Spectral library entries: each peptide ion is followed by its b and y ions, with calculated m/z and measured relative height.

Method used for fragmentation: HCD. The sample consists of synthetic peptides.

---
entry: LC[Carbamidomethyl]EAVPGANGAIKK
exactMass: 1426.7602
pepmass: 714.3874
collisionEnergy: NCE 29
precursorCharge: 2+
peaks:
  147.113: 3  # y1
  274.122: 18  # b2
  403.165: 9  # b3
  428.256: 3  # y9^2+
  474.202: 23  # b4
  573.270: 8  # b5
  630.393: 1  # y6
  657.845: 2  # y13^2+
  758.452: 3  # y8
  855.505: 100  # y9
  954.573: 7  # y10
  1025.610: 6  # y11
  1154.653: 9  # y12

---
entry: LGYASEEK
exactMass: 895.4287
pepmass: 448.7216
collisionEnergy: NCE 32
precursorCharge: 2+
peaks:
  147.113: 32  # y1
  171.113: 30  # b2
  276.155: 18  # y2
  334.176: 7  # b3
  405.198: 5  # y3
  492.230: 35  # y4
  563.267: 49  # y5
  726.330: 44  # y6
  783.352: 100  # y7

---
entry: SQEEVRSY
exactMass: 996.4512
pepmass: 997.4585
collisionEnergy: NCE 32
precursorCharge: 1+
peaks:
  216.098: 39  # b2
  269.113: 6  # y2
  345.140: 38  # b3
  425.214: 19  # y3
  474.183: 67  # b4
  524.283: 100  # y4
  573.251: 21  # b5
  653.325: 41  # y5
  729.353: 53  # b6
  816.385: 22  # b7

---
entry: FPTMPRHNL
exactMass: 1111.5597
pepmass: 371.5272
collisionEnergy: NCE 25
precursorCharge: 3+
peaks:
  132.102: 9  # y1
  245.128: 3  # b2
  246.145: 2  # y2
  318.682: 9  # y5^2+
  346.176: 1  # b3
  383.204: 1  # y3
  384.203: 9  # y6^2+
  434.218: 4  # b7^2+
  434.727: 22  # y7^2+
  483.253: 100  # y8^2+
  491.240: 3  # b8^2+
  539.305: 2  # y4
  636.358: 52  # y5
  767.398: 21  # y6
  868.446: 20  # y7

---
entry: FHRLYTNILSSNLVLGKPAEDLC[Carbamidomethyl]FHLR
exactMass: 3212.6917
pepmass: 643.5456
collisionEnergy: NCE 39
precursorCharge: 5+
peaks:
  175.119: 49  # y1
  213.135: 3  # y3^2+
  221.121: 4  # b3^2+
  277.664: 2  # b4^2+
  285.135: 30  # b2
  286.669: 2  # y4^2+
  288.203: 28  # y2
  359.195: 13  # b5^2+
  366.684: 9  # y5^2+
  409.719: 15  # b6^2+
  423.226: 9  # y6^2+
  425.262: 33  # y3
  441.236: 20  # b3
  466.741: 78  # b7^2+
  480.740: 3  # y7^2+
  523.283: 69  # b8^2+
  545.261: 4  # y8^2+
  552.296: 2  # y14^3+
  554.320: 10  # b4
  572.330: 39  # y4
  579.825: 19  # b9^2+
  623.341: 10  # b10^2+
  629.306: 56  # y10^2+
  693.353: 9  # y11^2+
  717.383: 14  # b5
  721.864: 8  # y12^2+
  723.878: 3  # b12^2+
  732.361: 40  # y5
  761.416: 5  # y20^3+
  778.406: 11  # y13^2+
  780.420: 7  # b13^2+
  790.425: 6  # b21^3+
  818.431: 8  # b6
  827.940: 4  # y14^2+
  845.445: 36  # y6
  932.474: 71  # b7
  960.472: 22  # y7
  1028.536: 5  # y18^2+
  1045.558: 17  # b8
  1089.515: 20  # y8
  1158.642: 8  # b9
  1160.552: 25  # y9
  1257.604: 100  # y10
  1442.721: 9  # y12
  1446.749: 3  # b12
  1555.805: 5  # y13

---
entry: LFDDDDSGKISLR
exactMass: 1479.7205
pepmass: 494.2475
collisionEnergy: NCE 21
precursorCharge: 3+
peaks:
  175.119: 1  # y1
  244.663: 1  # y4^2+
  261.160: 10  # b2
  288.203: 1  # y2
  337.221: 1  # y6^2+
  375.235: 1  # y3
  376.187: 1  # b3
  380.737: 2  # y7^2+
  438.251: 1  # y8^2+
  488.319: 1  # y4
  491.214: 1  # b4
  495.764: 2  # y9^2+
  497.212: 1  # b9^2+
  553.278: 6  # y10^2+
  606.241: 1  # b5
  610.791: 100  # y11^2+
  616.414: 1  # y5
  673.436: 1  # y6
  684.326: 43  # y12^2+
  721.268: 1  # b6
  760.468: 1  # y7
  875.495: 1  # y8
  990.521: 1  # y9
  993.416: 1  # b9
  1105.548: 1  # y10

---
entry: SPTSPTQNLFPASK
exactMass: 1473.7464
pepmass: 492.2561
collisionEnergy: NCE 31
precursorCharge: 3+
peaks:
  147.113: 3  # y1
  185.092: 10  # b2
  201.621: 26  # y4^2+
  234.145: 11  # y2
  275.155: 6  # y5^2+
  286.140: 9  # b3
  305.182: 6  # y3
  373.172: 18  # b4
  402.235: 100  # y4
  470.225: 4  # b5
  549.303: 37  # y5
  551.798: 1  # y10^2+
  571.272: 16  # b6
  662.387: 5  # y6
  699.331: 20  # b7
  776.430: 12  # y7
  813.374: 38  # b8
  904.489: 1  # y8
  926.458: 12  # b9

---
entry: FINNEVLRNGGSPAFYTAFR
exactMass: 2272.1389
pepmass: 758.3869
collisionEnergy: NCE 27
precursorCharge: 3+
peaks:
  175.119: 12  # y1
  261.160: 14  # b2
  375.203: 6  # b3
  486.751: 21  # y8^2+
  494.272: 9  # y4
  587.288: 10  # y11^2+
  657.336: 21  # y5
  722.360: 17  # y13^2+
  778.902: 16  # y14^2+
  804.404: 18  # y6
  828.436: 31  # y15^2+
  875.441: 12  # y7
  892.958: 12  # y16^2+
  949.979: 23  # y17^2+
  972.494: 28  # y8
  1007.000: 100  # y18^2+
  1063.542: 9  # y19^2+
  1301.660: 14  # b12